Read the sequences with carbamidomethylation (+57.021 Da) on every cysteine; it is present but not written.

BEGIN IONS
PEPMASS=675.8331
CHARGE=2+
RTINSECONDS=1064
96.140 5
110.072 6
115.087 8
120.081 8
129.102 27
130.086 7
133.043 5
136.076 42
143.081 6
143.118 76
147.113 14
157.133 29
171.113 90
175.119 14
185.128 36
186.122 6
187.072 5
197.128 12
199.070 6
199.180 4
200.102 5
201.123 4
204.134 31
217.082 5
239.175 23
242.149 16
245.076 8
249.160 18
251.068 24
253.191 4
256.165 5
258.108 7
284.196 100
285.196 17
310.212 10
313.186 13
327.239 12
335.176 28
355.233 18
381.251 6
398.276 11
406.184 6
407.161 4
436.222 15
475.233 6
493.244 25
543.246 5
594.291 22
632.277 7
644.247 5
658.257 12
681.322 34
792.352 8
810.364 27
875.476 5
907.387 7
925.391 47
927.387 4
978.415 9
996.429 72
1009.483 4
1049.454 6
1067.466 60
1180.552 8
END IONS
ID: GLLAADESTGTMGK
Assignment confidence: high
Lower-ranked matches: none close
Mass error: +1.5 ppm
Intensity explained: 74%
Backbone bonds with an ion: 12 of 13
Measured neutral mass: 1349.652 Da
Matched peaks:
115.09,int(AA-CO)
129.10,y(1)-H2O
130.09,y(1)-NH3
143.08,int(AA)
143.12,a(2)
147.11,y(1)
157.13,int(LA-CO)
171.11,b(2)
185.13,int(LA)
186.12,y(2)-H2O
187.07,int(AD)
199.07,int(ES-H2O)
204.13,y(2)
217.08,int(ES)
245.08,int(DE)
256.17,int(LAA)
258.11,int(AAD)
284.20,b(3)
327.24,a(4)
335.18,y(3)
355.23,b(4)
436.22,y(4)
475.23,y(5)-H2O
493.24,y(5)
594.29,y(6)
681.32,y(7)
792.35,y(8)-H2O
810.36,y(8)
907.39,y(9)-H2O
925.39,y(9)
978.42,y(10)-H2O
996.43,y(10)
1049.45,y(11)-H2O
1067.47,y(11)
1180.55,y(12)

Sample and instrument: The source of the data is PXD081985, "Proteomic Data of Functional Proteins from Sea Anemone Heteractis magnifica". The protease here was trypsin. Note that the data were acquired on Q Exactive with HCD fragmentation.